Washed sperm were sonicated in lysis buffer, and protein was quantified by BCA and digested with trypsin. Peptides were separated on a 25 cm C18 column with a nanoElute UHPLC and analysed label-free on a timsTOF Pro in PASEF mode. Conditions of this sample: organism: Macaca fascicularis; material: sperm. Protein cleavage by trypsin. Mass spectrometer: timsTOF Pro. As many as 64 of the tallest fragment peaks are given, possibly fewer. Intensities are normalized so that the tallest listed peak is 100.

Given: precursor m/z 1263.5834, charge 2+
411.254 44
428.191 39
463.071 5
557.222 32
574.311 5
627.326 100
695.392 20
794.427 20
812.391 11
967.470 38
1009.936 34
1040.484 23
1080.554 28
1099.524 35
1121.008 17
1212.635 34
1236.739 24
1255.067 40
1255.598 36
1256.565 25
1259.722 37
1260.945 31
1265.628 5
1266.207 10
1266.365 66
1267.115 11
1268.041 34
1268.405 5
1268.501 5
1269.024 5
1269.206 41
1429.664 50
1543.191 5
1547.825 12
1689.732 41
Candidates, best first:
- IPSITDPNFINNC[Carbamidomethyl]LDAHNEWR (confidence 90%)
Formula: C110H164N32O35S | Calculated monoisotopic mass: 2525.1758 Da | Mass error: -9.3 ppm | Intensity explained: 33% | Bonds covered: 5 of 20 | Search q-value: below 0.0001 | Neutral mass: 2525.152 Da | Residues the ladder does not order: I1-I4, T5-D6, P7-N11, N12-C13, L14-D15, A16-R21
Peak annotations:
mz,ion
411.254,b_4
627.326,b_6
812.391,y_6
967.470,b_9-H2O
1040.484,y_8
1080.554,b_10-H2O
1212.635,b_11
1255.067,precursor-NH3²⁺